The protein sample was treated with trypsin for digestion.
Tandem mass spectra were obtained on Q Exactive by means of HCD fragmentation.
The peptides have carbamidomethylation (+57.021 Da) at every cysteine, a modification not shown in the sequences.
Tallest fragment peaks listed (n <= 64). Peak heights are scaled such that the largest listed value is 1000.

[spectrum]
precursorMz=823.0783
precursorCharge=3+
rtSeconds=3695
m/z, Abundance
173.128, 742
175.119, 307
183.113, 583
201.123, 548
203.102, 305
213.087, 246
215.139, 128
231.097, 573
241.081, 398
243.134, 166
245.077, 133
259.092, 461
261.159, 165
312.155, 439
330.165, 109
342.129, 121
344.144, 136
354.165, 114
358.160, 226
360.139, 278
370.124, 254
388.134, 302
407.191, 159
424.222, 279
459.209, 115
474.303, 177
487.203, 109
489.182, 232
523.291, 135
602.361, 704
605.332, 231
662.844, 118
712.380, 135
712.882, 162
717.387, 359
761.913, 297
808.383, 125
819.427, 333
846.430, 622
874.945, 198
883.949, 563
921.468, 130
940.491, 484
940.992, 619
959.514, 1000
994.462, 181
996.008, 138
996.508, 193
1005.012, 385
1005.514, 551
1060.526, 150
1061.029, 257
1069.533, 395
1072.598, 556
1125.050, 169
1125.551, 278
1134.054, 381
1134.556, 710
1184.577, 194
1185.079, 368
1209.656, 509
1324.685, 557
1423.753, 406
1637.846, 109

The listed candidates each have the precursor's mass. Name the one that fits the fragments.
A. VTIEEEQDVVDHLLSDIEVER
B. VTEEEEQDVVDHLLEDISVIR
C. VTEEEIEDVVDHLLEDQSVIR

Answer: C
Matched b and y ions by option: 6 for A, 10 for B and 25 for C.

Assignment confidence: 0.99
Fragment annotation: 173.128 a2; 175.119 y1; 183.113 b2-H2O; 201.123 b2; 203.102 int TE-CO; 213.087 int TE-H2O; 215.139 int EI-CO; 231.097 int TE; 241.081 int EE-H2O; 243.134 int EI; 245.077 int ED; 259.092 int EE; 312.155 b3-H2O; 330.165 b3; 342.129 int TEE-H2O; 344.144 int EDV; 358.160 int IED; 360.139 int TEE; 370.124 int EEE-H2O; 388.134 int EEE; 459.209 b4; 474.303 y4; 487.203 int EIED; 489.182 int TEEE; 602.361 y5; 605.332 y10^2+; 662.844 y11^2+; 712.380 y12^2+; 712.882 y12^2+ isotope; 717.387 y6; 761.913 y13^2+; 819.427 y14^2+; 846.430 y7; 874.945 y15-H2O^2+; 883.949 y15^2+; 940.491 y16^2+; 940.992 y16^2+ isotope; 959.514 y8; 996.008 y17-H2O^2+; 996.508 y17-H2O^2+ isotope; 1005.012 y17^2+; 1005.514 y17^2+ isotope; 1060.526 y18-H2O^2+; 1061.029 y18-NH3^2+; 1069.533 y18^2+; 1072.598 y9; 1125.050 y19-H2O^2+; 1125.551 y19-H2O^2+ isotope; 1134.054 y19^2+; 1134.556 y19^2+ isotope; 1184.577 y20^2+; 1185.079 y20^2+ isotope; 1209.656 y10; 1324.685 y11; 1423.753 y12; 1637.846 y14